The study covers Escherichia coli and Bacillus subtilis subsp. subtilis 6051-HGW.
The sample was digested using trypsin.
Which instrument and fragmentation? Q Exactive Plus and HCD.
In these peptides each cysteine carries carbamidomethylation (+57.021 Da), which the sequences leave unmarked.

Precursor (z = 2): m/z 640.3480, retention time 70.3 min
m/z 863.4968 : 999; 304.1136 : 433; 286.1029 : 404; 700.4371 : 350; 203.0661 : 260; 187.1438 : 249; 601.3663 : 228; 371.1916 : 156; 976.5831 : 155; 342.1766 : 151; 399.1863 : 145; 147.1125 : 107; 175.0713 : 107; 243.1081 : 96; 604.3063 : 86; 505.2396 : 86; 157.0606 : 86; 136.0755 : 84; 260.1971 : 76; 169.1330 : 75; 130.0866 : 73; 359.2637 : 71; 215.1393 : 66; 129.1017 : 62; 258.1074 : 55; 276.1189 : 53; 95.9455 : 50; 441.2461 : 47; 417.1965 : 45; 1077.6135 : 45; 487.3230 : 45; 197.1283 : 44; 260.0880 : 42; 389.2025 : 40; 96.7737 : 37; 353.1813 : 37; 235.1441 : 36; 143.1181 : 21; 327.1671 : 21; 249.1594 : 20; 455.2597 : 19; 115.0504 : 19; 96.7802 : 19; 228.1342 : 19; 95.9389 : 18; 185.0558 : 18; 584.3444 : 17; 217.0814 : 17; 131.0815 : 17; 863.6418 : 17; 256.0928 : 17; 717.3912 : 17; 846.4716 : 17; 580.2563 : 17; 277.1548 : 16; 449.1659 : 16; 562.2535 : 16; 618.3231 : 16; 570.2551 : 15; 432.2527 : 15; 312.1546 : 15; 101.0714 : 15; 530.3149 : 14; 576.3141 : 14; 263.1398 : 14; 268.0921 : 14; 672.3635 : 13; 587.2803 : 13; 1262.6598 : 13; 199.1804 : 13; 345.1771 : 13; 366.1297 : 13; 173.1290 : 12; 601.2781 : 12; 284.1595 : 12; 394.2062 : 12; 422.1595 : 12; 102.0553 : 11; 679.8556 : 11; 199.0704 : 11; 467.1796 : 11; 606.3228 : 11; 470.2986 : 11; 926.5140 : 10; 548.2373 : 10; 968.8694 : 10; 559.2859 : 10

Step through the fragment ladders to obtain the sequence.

The precursor m/z of 640.3480 at charge 2+ translates to a neutral mass of 1278.681 Da.

y fragments, read from the C-terminus, starting with one water and one proton (19.018):
y1 147.1125: +128.0947 = K
y2 260.1971: +113.0846 = L/I
y3 359.2637: +99.0666 = V
y4 487.3230: +128.0593 = Q
y5 601.3663: +114.0433 = N
y6 700.4371: +99.0708 = V
y7 863.4968: +163.0597 = Y
y8 976.5831: +113.0863 = L/I
Mass difference, last y ion to MH+: 303.11 = a stretch that the mass alone does not identify

Starting from a proton (1.007), the b series reads from the N-terminus:
b2 203.0661: +202.0588 = a mass that would fit A + M, or D + S
b3 304.1136: +101.0475 = T
b4 417.1965: +113.0829 = L/I
b5 580.2563: +163.0598 = Y

Together the steps give [202.0588]TLYVNQVLK, with each open stretch written as its mass. L is written for L/I.

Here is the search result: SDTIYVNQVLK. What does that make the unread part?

202.0588 Da is SD, whose residues add up to 202.059.
The whole peptide comes to 1278.682 Da, against 1278.681 measured.

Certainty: 0.99
Fragment matches: 101.0714 = immonium Q | 129.1017 = y_1-H2O | 130.0866 = y_1-NH3 | 136.0755 = immonium Y | 147.1125 = y_1 | 175.0713 = a_2 | 185.0558 = b_2-H2O | 187.1438 = internal TI-CO | 197.1283 = internal TI-H2O | 199.0704 = internal DT-H2O | 203.0661 = b_2 | 215.1393 = internal TI | 217.0814 = internal DT | 228.1342 = internal QV | 235.1441 = internal YV-CO | 243.1081 = internal NQ | 249.1594 = internal IY-CO | 260.1971 = y_2 | 263.1398 = internal YV | 276.1189 = a_3 | 277.1548 = internal IY | 286.1029 = b_3-H2O | 304.1136 = b_3 | 342.1766 = internal VNQ | 359.2637 = y_3 | 389.2025 = a_4 | 399.1863 = b_4-H2O | 417.1965 = b_4 | 432.2527 = y_7++ | 441.2461 = internal VNQV | 455.2597 = internal NQVL | 470.2986 = y_4-NH3 | 487.3230 = y_4 | 505.2396 = internal YVNQ | 530.3149 = y_9-H2O++ | 562.2535 = b_5-H2O | 580.2563 = b_5 | 584.3444 = y_5-NH3 | 601.3663 = y_5 | 700.4371 = y_6 | 846.4716 = y_7-NH3 | 863.4968 = y_7 | 976.5831 = y_8